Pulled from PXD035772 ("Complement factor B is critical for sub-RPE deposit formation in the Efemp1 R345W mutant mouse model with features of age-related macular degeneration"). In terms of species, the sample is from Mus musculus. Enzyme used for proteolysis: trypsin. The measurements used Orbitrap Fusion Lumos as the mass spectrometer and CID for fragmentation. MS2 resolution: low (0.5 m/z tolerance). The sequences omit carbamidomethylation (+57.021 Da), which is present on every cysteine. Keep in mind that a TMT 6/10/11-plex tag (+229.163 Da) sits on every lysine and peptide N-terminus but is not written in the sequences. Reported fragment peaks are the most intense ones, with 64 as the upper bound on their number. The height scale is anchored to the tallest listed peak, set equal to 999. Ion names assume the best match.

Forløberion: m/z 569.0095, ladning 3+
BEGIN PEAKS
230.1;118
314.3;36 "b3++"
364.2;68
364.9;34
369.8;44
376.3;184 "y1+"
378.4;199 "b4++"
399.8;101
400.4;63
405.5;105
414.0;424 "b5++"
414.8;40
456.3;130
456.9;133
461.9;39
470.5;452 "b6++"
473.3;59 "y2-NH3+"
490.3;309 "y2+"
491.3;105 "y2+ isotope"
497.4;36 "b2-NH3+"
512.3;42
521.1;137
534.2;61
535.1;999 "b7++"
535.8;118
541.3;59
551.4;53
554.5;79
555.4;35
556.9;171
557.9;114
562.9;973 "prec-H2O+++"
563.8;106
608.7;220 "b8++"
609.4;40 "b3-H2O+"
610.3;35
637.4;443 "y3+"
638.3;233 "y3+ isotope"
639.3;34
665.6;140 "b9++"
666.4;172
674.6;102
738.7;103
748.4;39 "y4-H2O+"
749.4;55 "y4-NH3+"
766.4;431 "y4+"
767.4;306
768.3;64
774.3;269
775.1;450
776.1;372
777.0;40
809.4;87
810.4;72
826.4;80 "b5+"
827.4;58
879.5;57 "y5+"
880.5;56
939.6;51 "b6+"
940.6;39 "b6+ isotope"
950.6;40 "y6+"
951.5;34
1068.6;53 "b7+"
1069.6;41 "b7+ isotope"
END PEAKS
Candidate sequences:
- RQLQAIEFNK (99%)
Modified residues: only the fixed ones; Calculated monoisotopic mass: 1704.0088 Da; Bonds covered: 7 of 9; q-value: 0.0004; Protein: Signal recognition particle subunit SRP72 (Srp72, F8VQC1); Residues: 301-310; Organism: Mus musculus; Residues the ladder does not order: R1-L3